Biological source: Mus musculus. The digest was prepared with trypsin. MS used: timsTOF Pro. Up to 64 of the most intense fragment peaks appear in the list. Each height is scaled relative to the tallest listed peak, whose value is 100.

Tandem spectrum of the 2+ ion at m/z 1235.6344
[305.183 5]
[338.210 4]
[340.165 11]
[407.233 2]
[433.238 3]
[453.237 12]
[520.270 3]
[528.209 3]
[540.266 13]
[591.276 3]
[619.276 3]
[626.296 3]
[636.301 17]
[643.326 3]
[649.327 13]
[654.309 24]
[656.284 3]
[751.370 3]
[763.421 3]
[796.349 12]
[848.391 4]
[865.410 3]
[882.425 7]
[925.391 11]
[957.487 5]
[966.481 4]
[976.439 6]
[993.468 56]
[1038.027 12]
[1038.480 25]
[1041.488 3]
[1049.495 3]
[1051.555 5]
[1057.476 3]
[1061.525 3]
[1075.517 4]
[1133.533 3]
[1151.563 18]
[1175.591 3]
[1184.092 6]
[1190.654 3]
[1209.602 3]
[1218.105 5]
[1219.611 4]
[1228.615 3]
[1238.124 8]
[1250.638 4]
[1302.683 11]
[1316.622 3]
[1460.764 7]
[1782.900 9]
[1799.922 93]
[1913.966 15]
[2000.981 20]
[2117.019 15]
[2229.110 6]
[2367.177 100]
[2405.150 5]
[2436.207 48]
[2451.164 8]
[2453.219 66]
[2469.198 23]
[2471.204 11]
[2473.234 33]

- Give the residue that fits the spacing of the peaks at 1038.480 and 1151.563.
  Between the peaks lies a gap of 113.083, matching leucine or isoleucine (L/I), for which the residue mass is 113.084.

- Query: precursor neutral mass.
  By the relation M = (m/z − 1.00728) × 2, M is 2469.254 Da.

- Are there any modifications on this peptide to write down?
  Reportable modification: yes; oxidation on M16.

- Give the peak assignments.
  y3 305.183, b3-17 338.210, y5 433.238, b4-17 453.237, y6 520.270, b5-17 540.266, y7 649.327, b6-17 654.309, b7-17 751.370, y8 796.349, b8-17 865.410, b8 882.425, y9 925.391, y18^2 957.487, b9-17 993.468, y10 1038.480, y20-18^2 1049.495, y11-18 1133.533, y11 1151.563, y12 1250.638, b12-17 1302.683, y14 1460.764, y17-17 1782.900, y17 1799.922, y18 1913.966, y19 2000.981, y21 2229.110

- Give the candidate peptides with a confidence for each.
  QLIDSNPNQPLVILEM[Oxidation]ESGASAK [99%]

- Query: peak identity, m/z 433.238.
  Identity of m/z 433.238: y5 - the last 5 residues (GASAK), charge 1+.

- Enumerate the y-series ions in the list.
  y3, y5, y6, y7, y8, y9, y10, y11, y12, y14, y17, y18, y19 and y21.

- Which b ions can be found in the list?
  b8.